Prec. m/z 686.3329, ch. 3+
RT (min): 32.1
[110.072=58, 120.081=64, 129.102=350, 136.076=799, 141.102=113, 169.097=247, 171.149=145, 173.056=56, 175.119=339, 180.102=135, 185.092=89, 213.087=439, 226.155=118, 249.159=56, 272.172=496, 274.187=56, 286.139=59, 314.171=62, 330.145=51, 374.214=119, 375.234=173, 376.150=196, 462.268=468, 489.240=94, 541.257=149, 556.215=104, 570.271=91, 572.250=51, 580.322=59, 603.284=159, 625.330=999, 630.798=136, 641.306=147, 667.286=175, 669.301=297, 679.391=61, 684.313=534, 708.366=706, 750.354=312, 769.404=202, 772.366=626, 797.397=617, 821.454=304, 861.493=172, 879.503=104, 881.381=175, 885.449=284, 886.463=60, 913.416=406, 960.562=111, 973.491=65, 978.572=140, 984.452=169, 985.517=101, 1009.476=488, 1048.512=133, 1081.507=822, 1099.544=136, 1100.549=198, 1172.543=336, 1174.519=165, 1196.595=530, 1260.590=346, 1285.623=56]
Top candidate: KPPSC[Carbamidomethyl]NIPDYLM[Oxidation]YSTVR
Posterior probability: 0.99
Mods: carbamidomethylation on C5 and oxidation on M12
Chemical formula: C90H141N23O28S2
Mass error: +0.5 ppm
Share of listed intensity explained: 63%
Backbone bonds with an ion: 12 of 16
Protein match: Interleukin-1 receptor-like 1 (Il1rl1, P14719)
Protein positions: 113-129
Taxon: Mus musculus
Observed mass: 2055.977 Da
Residues whose order the peaks leave open: K1-P2, P3-C5, P8-D9
Labelled peaks: 136.08 is imm Y; 175.12 is y1; 185.09 is internal-PS; 213.09 is internal-PD; 226.16 is b2; 274.19 is y2; 375.23 is y3; 376.15 is internal-PDY; 462.27 is y4; 556.22 is internal-PPSC[Carbamidomethyl]N; 570.27 is b5; 572.25 is internal-PSC[Carbamidomethyl]NI; 625.33 is y5; 630.80 is y10^2; 667.29 is b6-17; 669.30 is internal-PPSC[Carbamidomethyl]NI; 684.31 is b6; 708.37 is y6-64; 769.40 is a7; 772.37 is y6; 797.40 is b7; 821.45 is y7-64; 885.45 is y7; 1009.48 is b9; 1048.51 is y8; 1099.54 is y9-64; 1172.54 is b10; 1196.60 is y10-64; 1260.59 is y10; 1285.62 is b11

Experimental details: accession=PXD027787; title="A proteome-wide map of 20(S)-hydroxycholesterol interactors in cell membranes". The biological material was derived from Mus musculus. Sample conditions: strain: NIH3T3; material: cell lysate; extract: biotinylated 20(S)-hydroxycholesterol probe pulldown. The proteins were cleaved with trypsin. Precursor fragmentation: HCD.